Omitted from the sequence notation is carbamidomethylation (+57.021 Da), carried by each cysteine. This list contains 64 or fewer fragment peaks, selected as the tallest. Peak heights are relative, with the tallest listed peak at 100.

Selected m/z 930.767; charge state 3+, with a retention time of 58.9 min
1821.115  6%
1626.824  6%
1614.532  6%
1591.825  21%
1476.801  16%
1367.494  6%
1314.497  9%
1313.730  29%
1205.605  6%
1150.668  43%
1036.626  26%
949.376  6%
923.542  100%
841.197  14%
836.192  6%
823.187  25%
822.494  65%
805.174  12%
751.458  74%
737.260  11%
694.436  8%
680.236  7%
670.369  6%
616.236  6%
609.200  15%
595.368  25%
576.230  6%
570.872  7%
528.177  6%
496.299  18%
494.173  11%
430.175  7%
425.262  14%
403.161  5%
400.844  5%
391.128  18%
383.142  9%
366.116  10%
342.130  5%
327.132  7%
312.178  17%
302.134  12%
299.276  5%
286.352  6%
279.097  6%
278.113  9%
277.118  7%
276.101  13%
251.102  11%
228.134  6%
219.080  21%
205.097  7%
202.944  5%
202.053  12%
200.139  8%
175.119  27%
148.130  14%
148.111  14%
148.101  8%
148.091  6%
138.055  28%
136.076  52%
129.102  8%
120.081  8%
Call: AM[+15.9949]M[+15.9949]QDAGFESVDYYNLTAGVVALHR
Estimated probability: 0.99
Molecular formula: C121H184N32O40S2; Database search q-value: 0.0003; Protein's organism: Escherichia coli; Precursor neutral mass: 2789.279 Da; Order taken from the database: A1-M2, F8-V11
Fragment matches: [(120.081, "F immonium"), (136.076, "Y immonium"), (175.119, "y1"), (200.139, "internal-NL-CO"), (205.097, "internal-GF"), (219.080, "b2"), (228.134, "internal-NL"), (251.102, "internal-DY-CO"), (276.101, "internal-M[+15.9949]Q"), (277.118, "internal-FE"), (278.113, "internal-YN"), (279.097, "internal-DY"), (302.134, "internal-SVD"), (312.178, "y2"), (327.132, "internal-YY"), (366.116, "b3"), (391.128, "internal-M[+15.9949]QD"), (425.262, "y3"), (430.175, "b4-CH4SO"), (494.173, "b4"), (496.299, "y4"), (595.368, "y5"), (609.200, "b5"), (616.236, "b6-CH4SO"), (680.236, "b6"), (694.436, "y6"), (737.260, "b7"), (751.458, "y7"), (822.494, "y8"), (923.542, "y9"), (949.376, "b9-CH4SO"), (1036.626, "y10"), (1150.668, "y11"), (1313.730, "y12"), (1314.497, "b12"), (1476.801, "y13"), (1591.825, "y14")]

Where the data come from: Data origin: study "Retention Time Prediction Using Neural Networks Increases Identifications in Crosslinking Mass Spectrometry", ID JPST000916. The analysed material came from Escherichia coli. Recorded for this sample: material: Fanconi anaemia monoubiquitin ligase complex; extract: SCX fractionation; fraction: SCX 25 to 28. Digestion enzyme: trypsin. The instrument used was Q Exactive.